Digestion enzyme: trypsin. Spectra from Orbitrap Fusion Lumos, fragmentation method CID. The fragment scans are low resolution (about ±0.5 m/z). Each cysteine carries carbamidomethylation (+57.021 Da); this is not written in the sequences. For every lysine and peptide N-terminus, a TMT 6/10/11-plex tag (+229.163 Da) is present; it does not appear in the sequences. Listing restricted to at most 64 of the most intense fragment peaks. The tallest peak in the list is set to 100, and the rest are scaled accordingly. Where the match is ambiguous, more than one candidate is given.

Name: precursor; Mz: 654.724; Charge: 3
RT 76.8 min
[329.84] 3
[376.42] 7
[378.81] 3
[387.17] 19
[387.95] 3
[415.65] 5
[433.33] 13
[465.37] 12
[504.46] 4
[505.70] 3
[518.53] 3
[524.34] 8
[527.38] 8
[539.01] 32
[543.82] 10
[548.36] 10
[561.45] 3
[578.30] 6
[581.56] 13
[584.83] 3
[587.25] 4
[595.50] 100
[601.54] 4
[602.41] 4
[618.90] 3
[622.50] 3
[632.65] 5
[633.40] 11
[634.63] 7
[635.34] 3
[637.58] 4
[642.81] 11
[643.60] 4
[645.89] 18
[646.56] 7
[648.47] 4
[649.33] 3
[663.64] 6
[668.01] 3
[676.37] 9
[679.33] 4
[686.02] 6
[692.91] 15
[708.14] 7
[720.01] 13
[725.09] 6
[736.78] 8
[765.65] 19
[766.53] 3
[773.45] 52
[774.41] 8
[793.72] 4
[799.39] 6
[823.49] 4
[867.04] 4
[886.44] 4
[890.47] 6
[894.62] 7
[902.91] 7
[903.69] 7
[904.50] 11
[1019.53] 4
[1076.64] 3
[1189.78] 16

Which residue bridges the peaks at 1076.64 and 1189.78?
The match is leucine or isoleucine (L/I): gap 113.14, residue mass 113.08.

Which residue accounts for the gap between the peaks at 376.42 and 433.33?
Taking the difference yields 56.91, in agreement with glycine (G), residue mass 57.02.

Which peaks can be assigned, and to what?
y1 (376.42) | y5 2+ (387.17) | y2 (433.33) | b4 2+ (465.37) | b5 2+ (539.01) | y3 (548.36) | b6 2+ (595.50) | y4 (676.37) | b8 2+ (708.14) | b9 2+ (765.65) | y5 (773.45) | y5 M+1 (774.41) | b5 (1076.64) | b6 (1189.78)

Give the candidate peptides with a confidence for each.
NKEVFIPQDGK
How sure: high, 99%

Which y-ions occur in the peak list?
y1, y2, y3, y4 and y5.

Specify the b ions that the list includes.
b4, b5, b6, b8 and b9.

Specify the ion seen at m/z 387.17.
Identity of m/z 387.17: y5 2+ - the last 5 residues (PQDGK), charge 2+.